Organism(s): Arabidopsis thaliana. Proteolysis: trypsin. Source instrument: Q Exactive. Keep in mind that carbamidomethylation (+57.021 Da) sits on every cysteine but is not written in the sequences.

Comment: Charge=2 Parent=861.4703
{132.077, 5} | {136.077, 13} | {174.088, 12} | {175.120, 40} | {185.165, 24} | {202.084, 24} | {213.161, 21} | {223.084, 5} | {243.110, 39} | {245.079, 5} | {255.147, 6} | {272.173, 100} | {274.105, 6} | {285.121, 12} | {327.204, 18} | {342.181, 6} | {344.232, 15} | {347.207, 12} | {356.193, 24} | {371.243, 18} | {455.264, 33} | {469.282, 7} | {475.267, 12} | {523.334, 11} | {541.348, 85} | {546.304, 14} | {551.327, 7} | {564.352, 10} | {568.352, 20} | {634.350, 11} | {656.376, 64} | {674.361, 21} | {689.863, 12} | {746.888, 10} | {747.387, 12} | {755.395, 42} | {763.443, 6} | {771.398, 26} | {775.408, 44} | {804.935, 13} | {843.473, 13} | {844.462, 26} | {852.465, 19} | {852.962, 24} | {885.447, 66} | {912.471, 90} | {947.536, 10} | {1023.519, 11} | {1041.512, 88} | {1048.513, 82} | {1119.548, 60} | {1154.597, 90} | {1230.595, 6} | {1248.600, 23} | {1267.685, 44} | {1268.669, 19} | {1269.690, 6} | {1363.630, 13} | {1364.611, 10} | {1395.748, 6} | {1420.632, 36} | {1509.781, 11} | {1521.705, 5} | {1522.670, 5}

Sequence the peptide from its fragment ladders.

The precursor at m/z 861.4703 with charge 2+ has a neutral mass of 1720.926 Da.

Stepping through the y ions from the C-terminus, beginning from water plus a proton (19.018):
y1 175.120: +156.102 = R
y3 347.207: +172.087 = a gap (could be A + T, in either order)
y4 475.267: +128.060 = Q
y5 546.304: +71.037 = A
y6 674.361: +128.057 = Q
y7 775.408: +101.047 = T
y8 912.471: +137.063 = H
y9 1041.512: +129.041 = E
y10 1154.597: +113.085 = L/I
y11 1267.685: +113.088 = L/I
y12 1395.748: +128.063 = Q
y13 1509.781: +114.033 = N
From: last y ion; to: whole peptide (MH+); difference: 212.15 = a gap (could be L/I + V, in either order)

The b series is read from the N-terminus and starts from a proton (1.007):
b2 213.161: +212.154 = a gap (could be L/I + V, in either order)
b3 327.204: +114.043 = N
b4 455.264: +128.060 = Q
b5 568.352: +113.088 = L/I
b? 947.536: +379.184 = a stretch that the mass alone does not identify

Partial sequence: <212.154>NQLLEHTQAQ<172.087>R. L is written for L/I.

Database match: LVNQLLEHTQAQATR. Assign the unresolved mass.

212.154: LV, 212.152 by calculation
172.087: AT, 172.085 by calculation
Whole peptide: calculated 1720.922 Da, measured 1720.926.

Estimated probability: 99%
Peak identities: y1 (175.120), a2 (185.165), b2 (213.161), int(NQ) (243.110), b3 (327.204), int(VNQ) (342.181), y3 (347.207), int(NQL) (356.193), b4 (455.264), int(NQLL) (469.282), y4 (475.267), y5 (546.304), b5-NH3 (551.327), b5 (568.352), y11^2 (634.350), y6 (674.361), y12-NH3^2 (689.863), y13-NH3^2 (746.888), y13-NH3^2 isotope (747.387), y13^2 (755.395), y7 (775.408), y14^2 (804.935), prec-H2O^2 (852.465), prec-NH3^2 (852.962), y8 (912.471), b8 (947.536), y9 (1041.512), y10 (1154.597), y11 (1267.685), y12 (1395.748), y13 (1509.781)